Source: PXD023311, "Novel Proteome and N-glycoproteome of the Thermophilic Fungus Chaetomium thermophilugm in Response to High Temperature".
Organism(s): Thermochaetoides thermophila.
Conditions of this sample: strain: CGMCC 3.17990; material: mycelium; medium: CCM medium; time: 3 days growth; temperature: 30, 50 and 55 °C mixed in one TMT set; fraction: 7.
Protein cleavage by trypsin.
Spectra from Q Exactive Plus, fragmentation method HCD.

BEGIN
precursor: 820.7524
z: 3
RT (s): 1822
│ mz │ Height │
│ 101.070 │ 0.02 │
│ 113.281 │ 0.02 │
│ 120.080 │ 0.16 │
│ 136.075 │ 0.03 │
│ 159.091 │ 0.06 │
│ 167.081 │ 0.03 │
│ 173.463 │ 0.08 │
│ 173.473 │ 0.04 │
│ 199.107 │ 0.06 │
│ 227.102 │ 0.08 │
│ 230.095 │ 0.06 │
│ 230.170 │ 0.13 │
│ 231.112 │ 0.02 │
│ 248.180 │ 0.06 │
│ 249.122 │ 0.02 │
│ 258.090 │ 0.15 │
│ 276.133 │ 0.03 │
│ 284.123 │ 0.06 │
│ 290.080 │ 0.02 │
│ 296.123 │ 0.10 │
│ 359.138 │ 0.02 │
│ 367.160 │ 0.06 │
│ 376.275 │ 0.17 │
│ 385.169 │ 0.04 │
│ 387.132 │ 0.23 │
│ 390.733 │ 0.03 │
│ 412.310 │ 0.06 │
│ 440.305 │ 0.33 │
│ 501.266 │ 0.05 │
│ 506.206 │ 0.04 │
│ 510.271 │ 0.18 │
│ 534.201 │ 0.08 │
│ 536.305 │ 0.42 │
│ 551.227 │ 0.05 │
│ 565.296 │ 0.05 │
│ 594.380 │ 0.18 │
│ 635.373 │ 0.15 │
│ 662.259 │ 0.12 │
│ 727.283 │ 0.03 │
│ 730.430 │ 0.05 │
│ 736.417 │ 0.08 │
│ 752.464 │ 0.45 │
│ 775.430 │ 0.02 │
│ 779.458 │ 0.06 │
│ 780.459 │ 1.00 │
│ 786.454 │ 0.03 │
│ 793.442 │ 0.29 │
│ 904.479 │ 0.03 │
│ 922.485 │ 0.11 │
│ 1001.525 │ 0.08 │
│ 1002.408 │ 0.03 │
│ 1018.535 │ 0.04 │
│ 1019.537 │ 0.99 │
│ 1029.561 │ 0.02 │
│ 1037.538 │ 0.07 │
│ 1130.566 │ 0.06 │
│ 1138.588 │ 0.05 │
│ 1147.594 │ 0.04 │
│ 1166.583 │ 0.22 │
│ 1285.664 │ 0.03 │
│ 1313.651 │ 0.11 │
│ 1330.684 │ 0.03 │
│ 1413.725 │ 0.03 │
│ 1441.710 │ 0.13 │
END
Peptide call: (+229.16)-PLPGWPC(+57.02)EFQPEGTVC(+57.02)K(+229.16)
Estimated confidence: 99%
Other possibilities: none in contention
Elemental formula: C106[13C]8H172N24[15N]2O30S2
Calculated monoisotopic mass: 2459.2383 Da
Precursor mass error: -1.2 ppm
Precursor neutral mass: 2459.235 Da
Peak assignments:
ion	m/z
b5	780.459
y7	1019.537
a5	752.464
y2	536.305
b2	440.305
y5	793.442
internal PC(+57.02)E	387.132
b8	1166.583
b4	594.380
y7^2	510.271
y1	376.275
immonium F	120.080
y3	635.373
internal PC(+57.02)	258.090
cleaved tag	230.170
b10	1441.710
internal PC(+57.02)EFQ	662.259
b9	1313.651
y6	922.485
internal PE	227.102
y4	736.417
y7-H2O	1001.525
internal PC(+57.02)EF	534.201
b7	1037.538
y8-NH3	1130.566
internal PE-CO	199.107
internal PEG	284.123
immonium W	159.091
a2	412.310
internal PC(+57.02)-CO	230.095
y8-H2O^2	565.296
y7-H2O^2	501.266
a8	1138.588
y8	1147.594
internal PEGT	385.169
a9	1285.664
internal FQ	276.133
internal PGWPC(+57.02)E	727.283
y6-H2O	904.479
immonium Q	101.070
y5-H2O	775.430
internal C(+57.02)E	290.080